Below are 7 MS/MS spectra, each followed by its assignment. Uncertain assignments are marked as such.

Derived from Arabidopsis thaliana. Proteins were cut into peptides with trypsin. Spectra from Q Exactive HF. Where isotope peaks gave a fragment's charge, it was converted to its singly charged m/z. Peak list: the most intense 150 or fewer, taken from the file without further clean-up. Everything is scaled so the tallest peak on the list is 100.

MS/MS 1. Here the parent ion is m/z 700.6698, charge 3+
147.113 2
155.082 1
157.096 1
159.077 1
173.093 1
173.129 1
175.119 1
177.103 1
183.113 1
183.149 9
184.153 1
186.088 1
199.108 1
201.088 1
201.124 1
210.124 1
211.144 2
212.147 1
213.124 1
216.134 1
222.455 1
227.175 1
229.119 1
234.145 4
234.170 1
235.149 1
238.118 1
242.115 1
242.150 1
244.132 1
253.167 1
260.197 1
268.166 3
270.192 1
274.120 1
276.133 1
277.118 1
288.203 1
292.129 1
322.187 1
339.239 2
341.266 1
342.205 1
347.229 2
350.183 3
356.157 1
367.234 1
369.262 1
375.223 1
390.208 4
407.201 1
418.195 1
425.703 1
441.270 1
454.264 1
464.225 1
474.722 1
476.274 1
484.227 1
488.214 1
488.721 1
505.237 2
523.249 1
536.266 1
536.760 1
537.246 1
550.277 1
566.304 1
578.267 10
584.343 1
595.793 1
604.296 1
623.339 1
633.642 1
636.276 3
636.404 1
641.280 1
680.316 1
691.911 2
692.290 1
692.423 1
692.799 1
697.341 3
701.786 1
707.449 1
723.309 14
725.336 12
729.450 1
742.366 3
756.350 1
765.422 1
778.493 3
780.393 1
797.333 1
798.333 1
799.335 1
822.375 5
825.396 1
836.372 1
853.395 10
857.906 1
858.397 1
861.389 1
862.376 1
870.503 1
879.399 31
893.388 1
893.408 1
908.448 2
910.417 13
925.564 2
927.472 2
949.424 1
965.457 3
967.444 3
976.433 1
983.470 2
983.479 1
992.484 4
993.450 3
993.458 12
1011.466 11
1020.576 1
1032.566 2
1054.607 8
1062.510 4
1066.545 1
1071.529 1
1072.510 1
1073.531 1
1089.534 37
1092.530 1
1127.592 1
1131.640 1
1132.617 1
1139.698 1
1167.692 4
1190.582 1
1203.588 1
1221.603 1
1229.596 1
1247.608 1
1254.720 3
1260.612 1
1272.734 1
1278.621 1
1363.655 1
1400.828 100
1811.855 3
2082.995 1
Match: [+27.9949]-AIHGGNFQGTPIGVSMDNTR [0.80]; alternatively none of these [0.20]
Measured neutral mass: 2098.988 Da
Assigned peaks: 157.096: int(GV); 159.077: int(GT); 175.119: y1; 183.149: int(PI-CO); 184.153: int(PI-CO) isotope; 186.088: int(QG); 199.108: int(TP); 211.144: int(PI); 212.147: int(PI) isotope; 213.124: b2; 268.166: int(PIG); 276.133: int(FQ); 322.187: a3; 350.183: b3; 367.234: int(PIGV); 390.208: y3; 407.201: b4; 418.195: b8-H2O++; 454.264: int(PIGVS); 464.225: b5; 488.214: y4-NH3; 505.237: y4; 536.266: y10-H2O++; 536.760: y10-NH3++; 550.277: a6; 578.267: b6; 595.793: y11++; 636.276: y5; 697.341: a7; 723.309: y6; 725.336: b7; 822.375: y7; 825.396: a8; 836.372: b8-NH3; 853.395: b8; 861.389: y8-H2O; 862.376: y8-NH3; 879.399: y8; 893.388: b9-NH3; 910.417: b9; 983.470: a10; 992.484: y9; 993.450: b10-H2O; 1011.466: b10; 1071.529: y10-H2O; 1072.510: y10-NH3; 1089.534: y10; 1190.582: y11; 1203.588: b12-H2O; 1221.603: b12; 1229.596: y12-H2O; 1247.608: y12; 1260.612: b13-H2O; 1278.621: b13

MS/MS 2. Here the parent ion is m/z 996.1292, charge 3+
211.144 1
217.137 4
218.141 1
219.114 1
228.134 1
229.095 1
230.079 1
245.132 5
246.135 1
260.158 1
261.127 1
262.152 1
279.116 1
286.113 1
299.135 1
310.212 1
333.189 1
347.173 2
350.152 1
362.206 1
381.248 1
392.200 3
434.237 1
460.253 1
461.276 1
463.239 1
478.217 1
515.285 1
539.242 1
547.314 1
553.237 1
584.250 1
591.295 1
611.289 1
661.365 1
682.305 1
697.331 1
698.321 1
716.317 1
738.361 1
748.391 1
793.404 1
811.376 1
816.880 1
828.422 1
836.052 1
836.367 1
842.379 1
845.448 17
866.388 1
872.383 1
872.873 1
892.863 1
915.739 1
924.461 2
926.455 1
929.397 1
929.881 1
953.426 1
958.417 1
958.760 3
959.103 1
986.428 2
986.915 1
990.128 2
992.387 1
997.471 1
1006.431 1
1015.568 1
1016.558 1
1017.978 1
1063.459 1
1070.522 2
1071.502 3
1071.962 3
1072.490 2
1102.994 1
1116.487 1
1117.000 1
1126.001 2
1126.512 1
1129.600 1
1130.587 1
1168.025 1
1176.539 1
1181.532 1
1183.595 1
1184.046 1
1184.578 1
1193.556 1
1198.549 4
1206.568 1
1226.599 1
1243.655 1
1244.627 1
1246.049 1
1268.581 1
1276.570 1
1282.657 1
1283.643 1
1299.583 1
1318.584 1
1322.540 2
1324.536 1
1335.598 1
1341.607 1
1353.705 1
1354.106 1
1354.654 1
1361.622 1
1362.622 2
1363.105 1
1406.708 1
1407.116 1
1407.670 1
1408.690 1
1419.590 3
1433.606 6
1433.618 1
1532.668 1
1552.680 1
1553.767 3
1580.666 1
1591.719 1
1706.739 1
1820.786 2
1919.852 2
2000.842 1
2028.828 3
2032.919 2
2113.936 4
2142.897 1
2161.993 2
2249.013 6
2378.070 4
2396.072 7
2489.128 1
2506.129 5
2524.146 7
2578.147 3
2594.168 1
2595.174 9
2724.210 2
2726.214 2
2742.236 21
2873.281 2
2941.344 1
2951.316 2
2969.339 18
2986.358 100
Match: LMFAQFSELVNDFYNNGLPSNLTASR and a calcium ion in place of two protons (+37.947 Da), position not fixed by the fragments [0.90]
Measured neutral mass: 2985.366 Da
Assigned peaks: 211.144: int(LP); 217.137: a2; 218.141: a2 isotope; 219.114: int(FA); 228.134: int(NL); 229.095: int(NN); 245.132: b2; 246.135: b2 isotope; 262.152: y2; 279.116: int(MF); 286.113: int(NNG); 299.135: int(PSN); 333.189: y3; 347.173: int(FAQ); 350.152: int(MFA); 392.200: b3; 434.237: y4; 463.239: b4; 547.314: y5; 591.295: b5; 661.365: y6; 738.361: b6; 748.391: y7; 828.422: y8-NH3; 845.448: y8; 990.128: prec-H2O+++; 1015.568: y10; 1072.490: y19-H2O++; 1116.487: y20-NH3++; 1129.600: y11; 1198.549: y21++; 1226.599: y12-NH3; 1243.655: y12; 1362.622: y24-H2O++; 1363.105: y24-NH3++; 1406.708: y13; 1433.606: b12; 1552.680: a13; 1553.767: y14; 1580.666: b13; 1706.739: y15; 1820.786: y16; 1919.852: y17; 2000.842: a17; 2028.828: b17; 2032.919: y18; 2161.993: y19; 2249.013: y20; 2378.070: y21-H2O; 2396.072: y21; 2506.129: y22-H2O; 2524.146: y22; 2578.147: y23-NH3; 2595.174: y23; 2724.210: y24-H2O; 2742.236: y24; 2873.281: y25; 2986.358: prec

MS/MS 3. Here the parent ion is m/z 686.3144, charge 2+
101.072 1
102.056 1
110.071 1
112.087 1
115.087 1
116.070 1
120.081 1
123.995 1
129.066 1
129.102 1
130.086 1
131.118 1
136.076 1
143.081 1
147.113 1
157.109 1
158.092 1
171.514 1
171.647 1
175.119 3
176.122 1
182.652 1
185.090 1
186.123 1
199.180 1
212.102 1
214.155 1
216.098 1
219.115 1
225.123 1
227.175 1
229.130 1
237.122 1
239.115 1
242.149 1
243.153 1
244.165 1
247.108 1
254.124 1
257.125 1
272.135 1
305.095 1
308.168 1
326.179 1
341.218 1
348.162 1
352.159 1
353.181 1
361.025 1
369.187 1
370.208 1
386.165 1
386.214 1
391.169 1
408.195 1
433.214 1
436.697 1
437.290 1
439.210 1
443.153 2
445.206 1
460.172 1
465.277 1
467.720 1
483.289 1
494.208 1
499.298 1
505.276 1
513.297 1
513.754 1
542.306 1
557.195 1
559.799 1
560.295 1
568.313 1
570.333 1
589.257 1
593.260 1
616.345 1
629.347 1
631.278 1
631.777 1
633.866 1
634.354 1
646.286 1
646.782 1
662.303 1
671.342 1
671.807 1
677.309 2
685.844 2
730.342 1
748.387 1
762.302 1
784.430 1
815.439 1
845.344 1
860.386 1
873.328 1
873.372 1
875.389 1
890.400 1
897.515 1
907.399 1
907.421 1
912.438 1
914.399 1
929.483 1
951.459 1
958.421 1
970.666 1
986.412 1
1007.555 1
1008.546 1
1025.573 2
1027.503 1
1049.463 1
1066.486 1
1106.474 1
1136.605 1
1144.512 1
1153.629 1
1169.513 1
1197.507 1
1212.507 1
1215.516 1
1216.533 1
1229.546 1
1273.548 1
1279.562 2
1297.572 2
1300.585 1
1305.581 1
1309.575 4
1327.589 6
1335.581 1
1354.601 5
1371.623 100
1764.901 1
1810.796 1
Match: AAYDNGTSAIPNR with a sodium ion in place of a proton (+21.982 Da) (unlocalised) [0.40]; alternatively none of these [0.60]
Measured neutral mass: 1370.614 Da
Assigned peaks: 112.087: Imm-R-NH3; 115.087: a2; 136.076: Imm-Y; 143.081: b2; 157.109: y1-H2O; 158.092: y1-NH3; 175.119: y1; 176.122: y1 isotope; 272.135: y2-NH3; 369.187: y3-NH3; 386.214: y3; 443.153: b4; 499.298: y4; 557.195: b5; 570.333: y5; 677.309: prec-H2O++; 815.439: y8; 845.344: a9; 873.328: b9; 912.438: y9-NH3; 929.483: y9; 958.421: a10; 986.412: b10; 1049.463: y10-NH3; 1066.486: y10; 1169.513: a12; 1197.507: b12; 1212.507: y11-NH3; 1229.546: y11; 1300.585: y12; 1371.623: prec

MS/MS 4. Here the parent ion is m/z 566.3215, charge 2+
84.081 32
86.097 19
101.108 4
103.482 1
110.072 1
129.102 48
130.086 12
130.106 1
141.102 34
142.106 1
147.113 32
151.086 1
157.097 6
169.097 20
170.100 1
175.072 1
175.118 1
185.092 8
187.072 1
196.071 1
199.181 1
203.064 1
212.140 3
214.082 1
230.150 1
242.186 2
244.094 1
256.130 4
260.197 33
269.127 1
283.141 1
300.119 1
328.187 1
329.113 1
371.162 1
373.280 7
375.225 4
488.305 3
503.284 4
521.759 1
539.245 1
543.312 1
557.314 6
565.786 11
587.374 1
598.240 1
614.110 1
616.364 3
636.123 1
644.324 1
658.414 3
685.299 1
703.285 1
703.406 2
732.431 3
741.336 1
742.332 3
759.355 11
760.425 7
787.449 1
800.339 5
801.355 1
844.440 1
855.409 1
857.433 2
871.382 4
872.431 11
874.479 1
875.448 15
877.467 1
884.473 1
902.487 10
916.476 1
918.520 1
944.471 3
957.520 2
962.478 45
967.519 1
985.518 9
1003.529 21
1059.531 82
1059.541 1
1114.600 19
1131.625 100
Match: KTS[+27.9949]EAVDILK [0.90]
Mods: formylation on S3
Formula: C49H86N12O18
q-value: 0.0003
Measured neutral mass: 1130.628 Da
Order not fixed by the main ion series: none
Assigned peaks: 84.081: Imm-K-NH3; 86.097: Imm-L/I; 101.108: a1; 129.102: y1-H2O; 130.086: y1-NH3; 130.106: y1-H2O isotope; 147.113: y1; 212.140: b2-H2O; 230.150: b2; 242.186: y2-H2O; 260.197: y2; 328.187: int(VDI); 373.280: y3; 488.305: y4; 557.314: prec-H2O++; 587.374: y5; 644.324: b6; 658.414: y6; 741.336: b7-H2O; 742.332: b7-NH3; 759.355: b7; 787.449: y7; 844.440: a8; 855.409: b8-NH3; 872.431: b8; 884.473: y8-H2O; 902.487: y8; 957.520: a9; 967.519: b9-H2O; 985.518: b9; 1003.529: y9; 1131.625: prec

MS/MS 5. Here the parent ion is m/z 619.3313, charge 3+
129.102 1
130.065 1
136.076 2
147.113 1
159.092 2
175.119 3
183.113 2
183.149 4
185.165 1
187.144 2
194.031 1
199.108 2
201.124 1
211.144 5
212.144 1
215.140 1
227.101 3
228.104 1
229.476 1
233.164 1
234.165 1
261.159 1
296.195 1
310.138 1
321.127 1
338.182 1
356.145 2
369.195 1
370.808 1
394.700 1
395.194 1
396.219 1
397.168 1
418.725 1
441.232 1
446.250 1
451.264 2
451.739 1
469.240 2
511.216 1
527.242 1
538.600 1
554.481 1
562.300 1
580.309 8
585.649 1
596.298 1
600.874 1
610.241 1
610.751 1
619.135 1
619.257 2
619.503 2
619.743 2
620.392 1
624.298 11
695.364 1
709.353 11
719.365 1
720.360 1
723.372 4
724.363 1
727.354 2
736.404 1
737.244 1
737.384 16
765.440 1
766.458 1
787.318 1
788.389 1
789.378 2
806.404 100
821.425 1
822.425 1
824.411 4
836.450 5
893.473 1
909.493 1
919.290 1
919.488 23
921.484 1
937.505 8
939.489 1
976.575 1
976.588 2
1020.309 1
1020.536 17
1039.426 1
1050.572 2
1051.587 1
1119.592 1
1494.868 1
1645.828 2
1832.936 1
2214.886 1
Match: IPPN[+0.9840]SNLVTIPEEIYR [0.55]; alternatively IPPNSN[+0.9840]LVTIPEEIYR [0.45]
Too few site-determining ions to place the modification firmly.
Measured neutral mass: 1854.972 Da
Assigned peaks, taking the likeliest candidate: 136.076: Imm-Y; 175.119: y1; 183.113: int(VT-H2O); 183.149: a2; 187.144: int(TI-CO); 199.108: int(PE-CO); 201.124: int(VT); 211.144: b2; 215.140: int(TI); 227.101: int(PE); 228.104: int(PE) isotope; 310.138: int(PPN[+0.9840]); 338.182: y2; 356.145: int(PEE); 394.700: y6-H2O++; 395.194: y6-NH3++; 441.232: int(TIPE); 451.264: y3; 451.739: y7-NH3++; 511.216: int(PPN[+0.9840]SN); 527.242: int(PN[+0.9840]SNL); 562.300: y4-H2O; 580.309: y4; 624.298: b6; 709.353: y5; 720.360: b7-NH3; 737.384: b7; 788.389: y6-H2O; 789.378: y6-NH3; 806.404: y6; 836.450: b8; 919.488: y7; 937.505: b9; 1020.536: y8

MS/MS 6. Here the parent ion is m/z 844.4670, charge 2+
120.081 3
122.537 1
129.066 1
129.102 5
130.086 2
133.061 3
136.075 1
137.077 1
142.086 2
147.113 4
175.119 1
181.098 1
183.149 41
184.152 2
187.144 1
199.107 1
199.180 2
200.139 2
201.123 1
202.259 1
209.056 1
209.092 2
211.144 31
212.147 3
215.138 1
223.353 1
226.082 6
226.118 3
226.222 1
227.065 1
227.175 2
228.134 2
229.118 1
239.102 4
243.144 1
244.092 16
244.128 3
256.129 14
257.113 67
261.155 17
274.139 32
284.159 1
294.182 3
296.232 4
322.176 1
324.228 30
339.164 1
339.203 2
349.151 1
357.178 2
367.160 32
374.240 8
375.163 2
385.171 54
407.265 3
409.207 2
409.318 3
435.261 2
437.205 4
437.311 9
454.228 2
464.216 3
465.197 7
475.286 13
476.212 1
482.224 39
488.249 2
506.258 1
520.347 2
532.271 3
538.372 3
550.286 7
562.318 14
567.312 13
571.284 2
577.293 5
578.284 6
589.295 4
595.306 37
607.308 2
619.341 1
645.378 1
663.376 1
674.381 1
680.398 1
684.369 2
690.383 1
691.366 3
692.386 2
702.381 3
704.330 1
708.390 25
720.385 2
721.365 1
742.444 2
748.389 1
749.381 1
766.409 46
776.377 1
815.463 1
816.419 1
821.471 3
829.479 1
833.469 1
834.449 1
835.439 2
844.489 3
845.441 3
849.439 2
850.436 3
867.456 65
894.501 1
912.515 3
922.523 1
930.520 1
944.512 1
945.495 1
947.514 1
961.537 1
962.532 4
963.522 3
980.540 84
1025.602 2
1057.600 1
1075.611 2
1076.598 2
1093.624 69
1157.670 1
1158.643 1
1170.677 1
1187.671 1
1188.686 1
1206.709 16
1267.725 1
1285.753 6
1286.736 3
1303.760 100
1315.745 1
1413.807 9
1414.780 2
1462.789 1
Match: [+27.9949]-LDQPIILTGFSTLNK [0.80]; alternatively none of these [0.20]
Measured neutral mass: 1686.919 Da
Assigned peaks: 120.081: Imm-F; 129.102: y1-H2O; 130.086: y1-NH3; 142.086: b1; 147.113: y1; 183.149: int(PI-CO); 184.152: int(PI-CO) isotope; 187.144: int(LT-CO); 199.180: int(II-CO); 200.139: int(LN-CO); 211.144: int(PI); 212.147: int(PI) isotope; 215.138: int(LT); 226.118: int(QP); 227.175: int(II); 228.134: int(LN); 229.118: a2; 239.102: b2-H2O; 243.144: y2-H2O; 244.092: int(DQ); 244.128: y2-NH3; 257.113: b2; 261.155: y2; 324.228: int(PII); 339.203: int(QPI); 357.178: a3; 367.160: b3-H2O; 374.240: y3; 385.171: b3; 437.311: int(PIIL); 454.228: a4; 464.216: b4-H2O; 465.197: b4-NH3; 475.286: y4; 482.224: b4; 562.318: y5; 567.312: a5; 577.293: b5-H2O; 578.284: b5-NH3; 595.306: b5; 680.398: a6; 690.383: b6-H2O; 691.366: b6-NH3; 708.390: b6; 749.381: y7-NH3; 766.409: y7; 821.471: b7; 849.439: y8-H2O; 850.436: y8-NH3; 867.456: y8; 922.523: b8; 961.537: b9-H2O; 963.522: y9-NH3; 980.540: y9; 1075.611: y10-H2O; 1076.598: y10-NH3; 1093.624: y10; 1188.686: y11-H2O; 1206.709: y11; 1285.753: y12-H2O; 1286.736: y12-NH3; 1303.760: y12; 1413.807: y13-H2O; 1414.780: y13-NH3

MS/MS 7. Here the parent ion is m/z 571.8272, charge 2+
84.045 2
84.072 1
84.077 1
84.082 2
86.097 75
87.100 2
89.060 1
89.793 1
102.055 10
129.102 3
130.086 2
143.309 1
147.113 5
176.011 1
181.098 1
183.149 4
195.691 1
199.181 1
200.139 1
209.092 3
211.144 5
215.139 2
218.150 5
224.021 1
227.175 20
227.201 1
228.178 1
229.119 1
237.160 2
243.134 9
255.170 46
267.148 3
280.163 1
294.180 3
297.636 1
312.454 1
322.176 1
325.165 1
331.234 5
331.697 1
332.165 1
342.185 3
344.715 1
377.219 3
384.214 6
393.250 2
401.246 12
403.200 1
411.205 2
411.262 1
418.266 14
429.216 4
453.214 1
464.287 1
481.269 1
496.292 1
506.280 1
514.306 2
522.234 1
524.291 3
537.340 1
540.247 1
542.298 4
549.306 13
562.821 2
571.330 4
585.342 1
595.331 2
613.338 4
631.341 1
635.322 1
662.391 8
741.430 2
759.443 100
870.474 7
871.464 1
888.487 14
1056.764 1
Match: [+27.9949]-LIEPLMSLAK [0.80]; alternatively none of these [0.20]
Measured neutral mass: 1141.640 Da
Assigned peaks: 84.045: Imm-E-H2O; 84.082: Imm-K-NH3; 86.097: Imm-L/I; 87.100: Imm-L/I isotope; 102.055: Imm-E; 129.102: y1-H2O; 130.086: y1-NH3; 147.113: y1; 183.149: int(PL-CO); 200.139: y2-H2O; 211.144: int(PL); 215.139: int(IE-CO); 218.150: y2; 227.175: a2; 228.178: a2 isotope; 237.160: b2-H2O; 243.134: int(IE); 255.170: b2; 331.234: y3; 331.697: y6++; 332.165: int(LMS); 342.185: int(PLM); 384.214: b3; 403.200: int(MSLA); 418.266: y4; 429.216: int(PLMS); 481.269: b4; 542.298: int(PLMSL); 549.306: y5; 562.821: prec-H2O++; 613.338: int(PLMSLA); 662.391: y6; 741.430: y7-H2O; 759.443: y7; 870.474: y8-H2O; 871.464: y8-NH3; 888.487: y8